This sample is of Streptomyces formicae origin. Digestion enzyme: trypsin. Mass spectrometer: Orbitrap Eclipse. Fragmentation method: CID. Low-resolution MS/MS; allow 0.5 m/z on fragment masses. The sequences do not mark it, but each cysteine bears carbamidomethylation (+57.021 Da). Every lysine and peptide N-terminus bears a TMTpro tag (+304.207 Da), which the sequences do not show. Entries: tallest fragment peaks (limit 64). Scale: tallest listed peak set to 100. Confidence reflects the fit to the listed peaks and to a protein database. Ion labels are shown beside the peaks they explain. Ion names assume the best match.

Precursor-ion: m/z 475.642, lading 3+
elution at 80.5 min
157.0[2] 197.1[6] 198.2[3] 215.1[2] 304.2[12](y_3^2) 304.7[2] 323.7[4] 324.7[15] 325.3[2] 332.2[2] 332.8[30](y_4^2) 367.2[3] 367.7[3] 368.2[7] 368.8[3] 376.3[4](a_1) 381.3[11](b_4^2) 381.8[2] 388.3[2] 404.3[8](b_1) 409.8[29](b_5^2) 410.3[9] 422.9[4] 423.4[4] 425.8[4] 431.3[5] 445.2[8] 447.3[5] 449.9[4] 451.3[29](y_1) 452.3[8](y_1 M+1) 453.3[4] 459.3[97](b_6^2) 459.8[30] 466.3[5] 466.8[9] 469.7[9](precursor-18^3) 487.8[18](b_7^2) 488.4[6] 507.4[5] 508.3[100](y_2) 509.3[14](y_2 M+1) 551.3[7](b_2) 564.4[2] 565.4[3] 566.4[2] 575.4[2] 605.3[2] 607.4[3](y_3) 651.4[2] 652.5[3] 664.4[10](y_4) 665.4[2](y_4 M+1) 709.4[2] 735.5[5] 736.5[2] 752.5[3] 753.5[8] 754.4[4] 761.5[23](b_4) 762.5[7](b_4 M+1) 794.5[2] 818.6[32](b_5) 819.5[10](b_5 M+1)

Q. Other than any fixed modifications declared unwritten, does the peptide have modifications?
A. No, there is none to report.

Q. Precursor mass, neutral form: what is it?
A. In daltons, 1423.904, from (m/z − 1.00728) × 3.

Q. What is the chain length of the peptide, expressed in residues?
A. Residue count: 8.

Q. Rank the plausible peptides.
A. VFPIGVGK
Match probability: 0.99